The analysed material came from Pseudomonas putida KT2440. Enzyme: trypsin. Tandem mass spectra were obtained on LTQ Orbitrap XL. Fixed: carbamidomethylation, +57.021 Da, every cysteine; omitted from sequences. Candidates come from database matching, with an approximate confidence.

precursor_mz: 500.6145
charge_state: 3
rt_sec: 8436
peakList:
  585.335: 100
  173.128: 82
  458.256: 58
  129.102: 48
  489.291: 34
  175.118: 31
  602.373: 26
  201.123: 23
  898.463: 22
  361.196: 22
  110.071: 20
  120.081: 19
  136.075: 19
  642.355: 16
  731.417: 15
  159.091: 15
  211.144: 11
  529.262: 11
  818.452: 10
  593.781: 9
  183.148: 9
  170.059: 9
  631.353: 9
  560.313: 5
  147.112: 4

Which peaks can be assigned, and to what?
159.091	immonium W
173.128	a2
175.118	y1
201.123	b2
361.196	y2
458.256	y7(2+)
489.291	y3
585.335	b5
602.373	y4
731.417	y5
818.452	y6
898.463	b8

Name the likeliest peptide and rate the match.
SLRLDPSEIKWR - very high

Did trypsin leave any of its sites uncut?
2 in total, after R3 and K10.

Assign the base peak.
m/z 585.335 represents b5, namely the first 5 residues (SLRLD), charge 1+.